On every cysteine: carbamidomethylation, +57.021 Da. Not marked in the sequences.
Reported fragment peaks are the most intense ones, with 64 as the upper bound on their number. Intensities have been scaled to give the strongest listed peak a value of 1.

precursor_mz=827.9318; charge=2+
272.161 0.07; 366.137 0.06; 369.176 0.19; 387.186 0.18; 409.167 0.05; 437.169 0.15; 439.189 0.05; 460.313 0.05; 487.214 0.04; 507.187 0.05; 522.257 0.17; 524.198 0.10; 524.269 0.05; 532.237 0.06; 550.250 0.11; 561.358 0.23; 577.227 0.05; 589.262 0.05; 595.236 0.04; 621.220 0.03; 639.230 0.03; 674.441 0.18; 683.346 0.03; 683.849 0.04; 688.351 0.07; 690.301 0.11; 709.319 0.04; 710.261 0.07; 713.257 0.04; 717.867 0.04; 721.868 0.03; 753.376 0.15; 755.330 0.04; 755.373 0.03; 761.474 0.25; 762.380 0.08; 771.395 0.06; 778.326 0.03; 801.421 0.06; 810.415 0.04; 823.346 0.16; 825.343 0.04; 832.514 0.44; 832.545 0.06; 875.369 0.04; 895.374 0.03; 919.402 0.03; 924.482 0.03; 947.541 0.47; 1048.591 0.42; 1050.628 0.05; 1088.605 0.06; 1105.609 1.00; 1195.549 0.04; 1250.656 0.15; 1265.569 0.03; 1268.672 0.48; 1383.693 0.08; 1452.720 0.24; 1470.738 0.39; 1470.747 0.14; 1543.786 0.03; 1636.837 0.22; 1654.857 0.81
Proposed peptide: IASDYGTDASLTSLLK (0.99)
Formula: C72H119N17O27 | Theoretical neutral mass: 1653.8461 Da | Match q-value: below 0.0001 | Residues the ladder does not order: S13-K16
Annotated peaks:
272.161 0.07 b3+; 366.137 0.06 none; 369.176 0.19 b4-H2O+; 387.186 0.18 b4+; 409.167 0.05 none; 437.169 0.15 internal-ASDY; 439.189 0.05 none; 460.313 0.05 y4+; 487.214 0.04 none; 507.187 0.05 none; 522.257 0.17 a5+; 524.198 0.10 none; 524.269 0.05 none; 532.237 0.06 b5-H2O+; 550.250 0.11 b5+; 561.358 0.23 y5+; 577.227 0.05 none; 589.262 0.05 b6-H2O+; 595.236 0.04 none; 621.220 0.03 none; 639.230 0.03 none; 674.441 0.18 y6+; 683.346 0.03 y13-H2O++; 683.849 0.04 y13-NH3++; 688.351 0.07 none; 690.301 0.11 b7-H2O+; 709.319 0.04 none; 710.261 0.07 none; 713.257 0.04 none; 717.867 0.04 none; 721.868 0.03 none; 753.376 0.15 none; 755.330 0.04 none; 755.373 0.03 none; 761.474 0.25 y7+; 762.380 0.08 y15-H2O++; 771.395 0.06 y15++; 778.326 0.03 none; 801.421 0.06 none; 810.415 0.04 none; 823.346 0.16 b8+; 825.343 0.04 none; 832.514 0.44 y8+; 832.545 0.06 none; 875.369 0.04 none; 895.374 0.03 none; 919.402 0.03 none; 924.482 0.03 none; 947.541 0.47 y9+; 1048.591 0.42 y10+; 1050.628 0.05 none; 1088.605 0.06 none; 1105.609 1.00 y11+; 1195.549 0.04 b12+; 1250.656 0.15 y12-H2O+; 1265.569 0.03 none; 1268.672 0.48 y12+; 1383.693 0.08 y13+; 1452.720 0.24 y14-H2O+; 1470.738 0.39 y14+; 1470.747 0.14 none; 1543.786 0.03 none; 1636.837 0.22 none; 1654.857 0.81 precursor+

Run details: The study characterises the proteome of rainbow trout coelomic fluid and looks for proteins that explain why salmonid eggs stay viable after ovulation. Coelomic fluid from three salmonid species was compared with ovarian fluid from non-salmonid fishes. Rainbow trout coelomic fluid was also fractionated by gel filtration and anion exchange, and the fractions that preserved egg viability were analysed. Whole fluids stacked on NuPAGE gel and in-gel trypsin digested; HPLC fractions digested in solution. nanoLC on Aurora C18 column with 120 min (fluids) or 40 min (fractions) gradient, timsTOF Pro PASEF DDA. Digestion was done with trypsin. Data acquired on timsTOF Pro.